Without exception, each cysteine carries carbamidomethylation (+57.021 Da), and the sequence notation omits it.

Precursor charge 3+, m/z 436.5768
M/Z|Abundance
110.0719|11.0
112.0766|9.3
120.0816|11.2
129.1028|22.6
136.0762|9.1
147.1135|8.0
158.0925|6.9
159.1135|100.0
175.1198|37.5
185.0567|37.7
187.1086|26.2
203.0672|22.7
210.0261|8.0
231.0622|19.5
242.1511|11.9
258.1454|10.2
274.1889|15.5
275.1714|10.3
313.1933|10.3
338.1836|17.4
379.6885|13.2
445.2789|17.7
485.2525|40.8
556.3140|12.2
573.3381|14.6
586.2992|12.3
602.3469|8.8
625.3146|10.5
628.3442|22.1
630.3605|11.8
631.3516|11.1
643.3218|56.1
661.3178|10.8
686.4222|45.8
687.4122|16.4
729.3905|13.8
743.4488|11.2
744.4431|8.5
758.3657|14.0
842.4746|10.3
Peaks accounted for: 175.1198: y1 | 628.3442: y5 | 274.1889: y2 | 729.3905: y6 | 110.0719: Imm-H | 842.4746: y7 | 158.0925: y1-NH3
First choice: LGTGHLTPQEVR, probability 0.90
Calculated mass: 1306.6993 Da
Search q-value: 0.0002
Precursor neutral mass: 1306.709 Da
Order not fixed by the main ion series: L1-H5, P8-E10

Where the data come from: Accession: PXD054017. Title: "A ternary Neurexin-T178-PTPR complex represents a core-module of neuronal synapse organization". Organisms in this study: Mus musculus and Rattus norvegicus. Proteins were subjected to digestion with trypsin. The experiment used HCD for fragmentation.